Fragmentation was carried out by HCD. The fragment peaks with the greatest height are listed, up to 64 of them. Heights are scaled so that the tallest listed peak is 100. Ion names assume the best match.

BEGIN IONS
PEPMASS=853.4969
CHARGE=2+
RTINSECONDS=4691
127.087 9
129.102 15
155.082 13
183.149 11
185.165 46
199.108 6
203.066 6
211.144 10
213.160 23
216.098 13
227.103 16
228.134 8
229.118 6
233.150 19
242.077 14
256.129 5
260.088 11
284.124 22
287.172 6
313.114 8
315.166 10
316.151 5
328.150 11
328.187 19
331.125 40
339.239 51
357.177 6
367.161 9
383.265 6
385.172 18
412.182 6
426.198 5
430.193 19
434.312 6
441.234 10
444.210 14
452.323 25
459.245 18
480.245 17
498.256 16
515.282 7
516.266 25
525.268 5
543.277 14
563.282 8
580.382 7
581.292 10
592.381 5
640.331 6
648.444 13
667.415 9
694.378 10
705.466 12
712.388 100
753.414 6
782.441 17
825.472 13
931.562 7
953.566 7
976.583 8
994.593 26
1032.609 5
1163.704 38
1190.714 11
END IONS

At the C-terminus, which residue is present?
Leucine or isoleucine, i.e. L/I.

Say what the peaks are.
{"127.087": "internal GP-CO", "155.082": "internal GP", "183.149": "internal PI-CO", "185.165": "a2", "199.108": "internal PE-CO", "203.066": "internal DS", "211.144": "internal PI", "213.160": "b2", "216.098": "internal SGA", "227.103": "internal PE", "229.118": "internal LD", "233.150": "y2", "242.077": "internal DSG-H2O", "260.088": "internal DSG", "284.124": "internal GPE", "316.151": "internal LDS", "328.150": "internal PET", "328.187": "b3", "331.125": "internal DSGA", "339.239": "internal PIK", "385.172": "internal GPET", "441.234": "y4-H2O", "452.323": "internal PIKI", "459.245": "y4", "480.245": "internal PVGPE", "498.256": "y5-H2O", "515.282": "a6", "516.266": "y5", "525.268": "b6-H2O", "543.277": "b6", "581.292": "internal PVGPET", "640.331": "b7", "648.444": "internal PIKIPV", "694.378": "y7-H2O", "712.388": "y7", "753.414": "b8", "825.472": "y8", "953.566": "y9", "976.583": "b10-H2O", "994.593": "b10", "1163.704": "y11", "1190.714": "b12"}

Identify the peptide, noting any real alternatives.
VLDSGAPIKIPVGPETL
Probability correct: 0.99

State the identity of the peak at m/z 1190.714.
Ion b12 is the peak at m/z 1190.714: the first 12 residues (VLDSGAPIKIPV), charge 1+.

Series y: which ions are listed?
y2, y4, y5, y7, y8, y9 and y11.

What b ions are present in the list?
b2, b3, b6, b7, b8, b10 and b12.

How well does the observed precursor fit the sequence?
That is an error of +7.7 ppm, since the calculated m/z is 853.4904.